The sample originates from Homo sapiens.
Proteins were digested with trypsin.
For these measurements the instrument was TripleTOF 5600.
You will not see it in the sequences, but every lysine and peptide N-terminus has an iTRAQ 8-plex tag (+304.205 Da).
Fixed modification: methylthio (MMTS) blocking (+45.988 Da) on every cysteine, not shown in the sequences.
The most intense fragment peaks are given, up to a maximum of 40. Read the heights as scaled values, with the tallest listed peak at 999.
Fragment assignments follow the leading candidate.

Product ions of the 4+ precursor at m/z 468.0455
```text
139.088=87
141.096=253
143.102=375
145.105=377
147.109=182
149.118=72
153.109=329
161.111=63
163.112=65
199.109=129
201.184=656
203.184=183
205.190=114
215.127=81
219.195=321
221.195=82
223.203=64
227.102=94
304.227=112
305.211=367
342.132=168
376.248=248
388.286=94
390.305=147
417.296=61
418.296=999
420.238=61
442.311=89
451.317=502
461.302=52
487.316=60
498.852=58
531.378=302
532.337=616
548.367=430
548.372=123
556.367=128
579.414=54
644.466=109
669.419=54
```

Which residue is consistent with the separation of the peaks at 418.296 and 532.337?
The observed gap, 114.041, agrees with the residue mass of asparagine (N), 114.043.

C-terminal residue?
That is lysine (K).

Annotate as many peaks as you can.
{"451.317": "y1 +K", "442.311": "y2++ +K", "498.852": "y3++ +I", "556.367": "y4++ +D", "669.419": "y6++ +PE", "418.296": "b1 +L", "532.337": "b2 +N", "390.305": "a1", "305.211": "intact tag"}

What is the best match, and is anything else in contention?
* LNPEDIKK (99%)

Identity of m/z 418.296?
Peak m/z 418.296 -> b1: the first residue (L), charge 1+.